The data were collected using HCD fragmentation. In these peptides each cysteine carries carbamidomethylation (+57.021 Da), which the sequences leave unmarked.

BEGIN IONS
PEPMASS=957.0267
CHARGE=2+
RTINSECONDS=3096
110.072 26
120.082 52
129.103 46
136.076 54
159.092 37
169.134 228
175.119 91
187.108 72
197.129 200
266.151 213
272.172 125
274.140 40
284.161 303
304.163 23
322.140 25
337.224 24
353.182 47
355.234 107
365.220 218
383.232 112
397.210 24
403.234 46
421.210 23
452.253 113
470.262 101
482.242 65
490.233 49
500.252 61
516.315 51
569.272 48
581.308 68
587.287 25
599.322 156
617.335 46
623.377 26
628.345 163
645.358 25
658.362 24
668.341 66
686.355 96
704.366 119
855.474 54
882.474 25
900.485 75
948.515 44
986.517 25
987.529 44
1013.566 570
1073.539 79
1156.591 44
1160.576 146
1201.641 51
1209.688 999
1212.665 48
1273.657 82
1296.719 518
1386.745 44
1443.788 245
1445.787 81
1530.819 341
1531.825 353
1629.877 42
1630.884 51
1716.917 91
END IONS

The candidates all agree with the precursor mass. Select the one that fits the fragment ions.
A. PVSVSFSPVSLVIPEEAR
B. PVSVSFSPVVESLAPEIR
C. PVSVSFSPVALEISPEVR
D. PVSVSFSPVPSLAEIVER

D; PVSVSFSPVPSLAEIVER.

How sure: 98%
Assigned peaks: {"175.119": "y1", "304.163": "y2", "403.234": "y3", "516.315": "y4", "645.358": "y5", "1013.566": "y9", "1209.688": "y11", "1296.719": "y12", "1443.788": "y13", "1530.819": "y14", "1629.877": "y15", "1716.917": "y16", "197.129": "b2", "284.161": "b3", "383.232": "b4", "470.262": "b5", "617.335": "b6", "704.366": "b7", "900.485": "b9", "266.151": "b3-H2O", "365.220": "b4-H2O", "452.253": "b5-H2O", "599.322": "b6-H2O", "686.355": "b7-H2O", "882.474": "b9-H2O", "169.134": "a2", "355.234": "a4", "948.515": "precursor-NH3(2+)", "187.108": "int(VS)", "274.140": "int(SVS)", "322.140": "int(SFS)", "421.210": "int(SVSF)", "120.082": "imm(F)", "1531.825": "y14 M+1", "1630.884": "y15 M+1"}